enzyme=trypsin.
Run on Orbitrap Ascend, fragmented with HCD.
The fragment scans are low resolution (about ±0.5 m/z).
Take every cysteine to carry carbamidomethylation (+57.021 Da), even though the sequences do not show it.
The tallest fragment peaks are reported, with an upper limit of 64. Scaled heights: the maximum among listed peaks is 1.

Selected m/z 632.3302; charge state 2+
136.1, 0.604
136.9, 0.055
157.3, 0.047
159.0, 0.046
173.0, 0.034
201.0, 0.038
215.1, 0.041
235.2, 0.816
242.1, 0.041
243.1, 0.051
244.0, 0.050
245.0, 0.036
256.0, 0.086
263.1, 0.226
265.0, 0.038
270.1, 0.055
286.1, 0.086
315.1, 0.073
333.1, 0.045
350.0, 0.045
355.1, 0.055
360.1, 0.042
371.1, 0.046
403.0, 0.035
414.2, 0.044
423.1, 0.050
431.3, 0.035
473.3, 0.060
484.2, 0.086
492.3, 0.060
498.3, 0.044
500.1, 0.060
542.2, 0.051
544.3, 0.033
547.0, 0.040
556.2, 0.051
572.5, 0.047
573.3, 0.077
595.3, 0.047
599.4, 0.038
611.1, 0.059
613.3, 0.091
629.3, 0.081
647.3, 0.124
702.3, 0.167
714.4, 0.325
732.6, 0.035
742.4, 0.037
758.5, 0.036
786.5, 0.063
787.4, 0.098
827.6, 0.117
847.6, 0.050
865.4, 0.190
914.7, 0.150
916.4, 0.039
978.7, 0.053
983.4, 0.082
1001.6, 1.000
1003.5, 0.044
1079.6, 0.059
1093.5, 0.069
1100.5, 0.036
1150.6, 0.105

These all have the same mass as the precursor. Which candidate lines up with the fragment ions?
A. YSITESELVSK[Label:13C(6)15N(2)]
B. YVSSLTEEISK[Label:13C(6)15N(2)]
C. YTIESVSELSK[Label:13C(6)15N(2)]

It's B: YVSSLTEEISK[Label:13C(6)15N(2)]. b and y ions with a match: 2 for A, 12 for B and 7 for C.

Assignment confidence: firm
Annotation: y2 = 242.1, y4 = 484.2, y5 = 613.3, y6 = 714.4, y7 = 827.6, y7^2 = 414.2, y9 = 1001.6, y10 = 1100.5, b2 = 263.1, y5-H2O = 595.3, y9-H2O = 983.4, a2 = 235.2